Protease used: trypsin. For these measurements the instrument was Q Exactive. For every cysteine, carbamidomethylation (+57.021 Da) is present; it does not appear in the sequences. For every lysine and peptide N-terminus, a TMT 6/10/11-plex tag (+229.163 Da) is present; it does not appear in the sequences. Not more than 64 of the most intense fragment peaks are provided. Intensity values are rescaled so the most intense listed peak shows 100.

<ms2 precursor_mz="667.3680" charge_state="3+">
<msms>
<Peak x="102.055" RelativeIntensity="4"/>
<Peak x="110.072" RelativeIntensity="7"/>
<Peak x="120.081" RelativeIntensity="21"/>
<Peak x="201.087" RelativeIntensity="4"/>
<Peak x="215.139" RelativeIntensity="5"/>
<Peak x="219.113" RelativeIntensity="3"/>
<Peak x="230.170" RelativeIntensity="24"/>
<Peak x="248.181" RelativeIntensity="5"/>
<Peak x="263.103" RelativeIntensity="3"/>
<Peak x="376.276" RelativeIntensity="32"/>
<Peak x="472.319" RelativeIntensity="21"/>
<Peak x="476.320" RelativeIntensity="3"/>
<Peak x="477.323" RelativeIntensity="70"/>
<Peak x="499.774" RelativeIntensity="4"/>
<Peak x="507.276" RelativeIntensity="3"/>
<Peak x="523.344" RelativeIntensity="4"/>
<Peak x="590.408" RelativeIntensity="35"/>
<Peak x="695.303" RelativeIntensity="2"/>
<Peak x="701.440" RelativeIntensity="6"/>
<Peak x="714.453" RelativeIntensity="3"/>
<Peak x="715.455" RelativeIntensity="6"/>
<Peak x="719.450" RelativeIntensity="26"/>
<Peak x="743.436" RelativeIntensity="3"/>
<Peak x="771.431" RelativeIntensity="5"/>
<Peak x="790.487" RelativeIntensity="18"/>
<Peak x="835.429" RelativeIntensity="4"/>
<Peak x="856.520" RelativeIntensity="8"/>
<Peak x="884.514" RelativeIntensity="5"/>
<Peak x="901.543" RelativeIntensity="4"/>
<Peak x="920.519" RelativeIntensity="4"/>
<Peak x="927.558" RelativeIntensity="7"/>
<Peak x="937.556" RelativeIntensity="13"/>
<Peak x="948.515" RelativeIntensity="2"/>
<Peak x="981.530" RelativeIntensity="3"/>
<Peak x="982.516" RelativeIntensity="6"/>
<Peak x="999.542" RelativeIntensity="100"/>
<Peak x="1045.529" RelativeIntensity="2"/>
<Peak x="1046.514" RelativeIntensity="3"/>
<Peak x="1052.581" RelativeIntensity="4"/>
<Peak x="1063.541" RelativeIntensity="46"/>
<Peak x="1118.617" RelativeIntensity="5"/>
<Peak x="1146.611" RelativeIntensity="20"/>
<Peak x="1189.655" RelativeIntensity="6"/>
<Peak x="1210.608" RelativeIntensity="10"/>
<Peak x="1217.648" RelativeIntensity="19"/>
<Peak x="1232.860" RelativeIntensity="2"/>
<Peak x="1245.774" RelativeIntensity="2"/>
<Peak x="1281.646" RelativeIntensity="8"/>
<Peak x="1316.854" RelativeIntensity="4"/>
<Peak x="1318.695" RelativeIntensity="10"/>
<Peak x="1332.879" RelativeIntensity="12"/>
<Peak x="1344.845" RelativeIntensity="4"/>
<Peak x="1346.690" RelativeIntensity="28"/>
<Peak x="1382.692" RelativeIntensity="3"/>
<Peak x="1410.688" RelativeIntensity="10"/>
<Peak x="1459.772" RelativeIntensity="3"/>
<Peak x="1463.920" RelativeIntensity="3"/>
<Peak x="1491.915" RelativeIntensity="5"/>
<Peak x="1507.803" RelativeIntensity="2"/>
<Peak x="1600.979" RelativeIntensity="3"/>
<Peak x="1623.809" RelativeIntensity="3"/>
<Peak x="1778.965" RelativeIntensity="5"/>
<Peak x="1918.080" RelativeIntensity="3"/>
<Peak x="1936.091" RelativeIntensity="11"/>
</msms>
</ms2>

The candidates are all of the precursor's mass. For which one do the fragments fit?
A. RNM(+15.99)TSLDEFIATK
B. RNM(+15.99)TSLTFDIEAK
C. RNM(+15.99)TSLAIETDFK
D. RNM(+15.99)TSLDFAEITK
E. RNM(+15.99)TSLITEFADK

D - RNM(+15.99)TSLDFAEITK. Matches among the b and y ions: 7 for A, 4 for B, 6 for C, 13 for D and 4 for E.

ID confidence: firm
Identified fragments:
  102.055 imm E
  120.081 imm F
  201.087 int. AE
  215.139 int. IT
  219.113 int. FA
  230.170 tag ion
  263.103 int. DF
  376.276 y1
  472.319 a2
  477.323 y2
  590.408 y3
  701.440 y4-H2O
  719.450 y4
  771.431 b5-CH4SO
  790.487 y5
  835.429 b5
  884.514 b6-CH4SO
  920.519 a6
  937.556 y6
  948.515 b6
  999.542 b7-CH4SO
  1045.529 b7-H2O
  1046.514 b7-NH3
  1052.581 y7
  1063.541 b7
  1146.611 b8-CH4SO
  1210.608 b8
  1217.648 b9-CH4SO
  1281.646 b9
  1346.690 b10-CH4SO
  1382.692 a10
  1410.688 b10
  1459.772 b11-CH4SO